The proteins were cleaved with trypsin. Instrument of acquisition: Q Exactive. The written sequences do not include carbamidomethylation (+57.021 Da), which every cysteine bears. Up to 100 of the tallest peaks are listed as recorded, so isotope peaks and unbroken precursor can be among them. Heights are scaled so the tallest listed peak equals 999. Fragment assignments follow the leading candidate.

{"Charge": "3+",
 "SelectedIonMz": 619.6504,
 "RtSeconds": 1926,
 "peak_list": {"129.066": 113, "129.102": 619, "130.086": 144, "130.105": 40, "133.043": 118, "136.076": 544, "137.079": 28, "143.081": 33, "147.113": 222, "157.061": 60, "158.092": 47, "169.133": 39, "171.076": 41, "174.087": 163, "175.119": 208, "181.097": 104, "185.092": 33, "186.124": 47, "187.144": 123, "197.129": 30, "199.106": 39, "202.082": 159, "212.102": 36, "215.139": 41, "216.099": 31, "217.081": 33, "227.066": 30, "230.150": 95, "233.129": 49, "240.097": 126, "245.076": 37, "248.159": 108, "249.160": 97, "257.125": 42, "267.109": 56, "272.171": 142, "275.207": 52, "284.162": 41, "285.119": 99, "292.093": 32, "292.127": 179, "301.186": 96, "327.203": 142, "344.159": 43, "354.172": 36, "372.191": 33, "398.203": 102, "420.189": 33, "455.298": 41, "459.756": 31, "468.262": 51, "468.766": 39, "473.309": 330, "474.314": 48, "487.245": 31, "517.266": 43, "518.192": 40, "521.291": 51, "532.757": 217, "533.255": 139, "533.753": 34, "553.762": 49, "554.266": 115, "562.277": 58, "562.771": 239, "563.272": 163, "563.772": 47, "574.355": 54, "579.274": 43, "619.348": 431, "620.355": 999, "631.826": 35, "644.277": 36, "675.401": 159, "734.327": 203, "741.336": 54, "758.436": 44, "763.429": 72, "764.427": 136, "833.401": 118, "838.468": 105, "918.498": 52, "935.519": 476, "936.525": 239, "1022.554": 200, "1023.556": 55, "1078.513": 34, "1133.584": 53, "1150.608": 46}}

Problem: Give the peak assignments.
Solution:
m/z 129.10: y1-H2O
m/z 136.08: imm. Y
m/z 935.52: y8
m/z 473.31: y4
m/z 936.53: y8 M+1
m/z 147.11: y1
m/z 1022.55: y9
m/z 292.13: internal YQ
m/z 174.09: a2
m/z 202.08: b2
m/z 675.40: y6
m/z 130.09: y1-NH3
m/z 327.20: internal PTK
m/z 187.14: internal TL-CO
m/z 838.47: y7
m/z 181.10: internal TP-H2O
m/z 398.20: b4-H2O
m/z 285.12: b3-H2O
m/z 230.15: internal TK
m/z 1023.56: y9 M+1
m/z 574.36: y5
m/z 1133.58: y10-NH3
m/z 918.50: y8-NH3
m/z 275.21: y2
m/z 468.26: y8(2+)
m/z 474.31: y4 M+1
m/z 1150.61: y10
m/z 579.27: b5
m/z 257.13: internal QQ
m/z 455.30: y4-H2O
m/z 215.14: internal TL
m/z 130.11: y1-H2O M+1
m/z 468.77: y8(2+) M+1
m/z 199.11: internal TP
m/z 185.09: internal SP
m/z 420.19: internal YQQ
m/z 216.10: internal QS
m/z 197.13: internal TL-H2O
m/z 137.08: imm. Y M+1

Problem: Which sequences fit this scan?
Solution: NSTLYQQSPYTTPTKK
Assignment confidence: 0.99
Alternative assignments: nothing close

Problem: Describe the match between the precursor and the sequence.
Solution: Theoretical m/z 619.6511; mass error -1.2 ppm.

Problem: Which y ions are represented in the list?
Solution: y1, y2, y4, y5, y6, y7, y8, y9 and y10.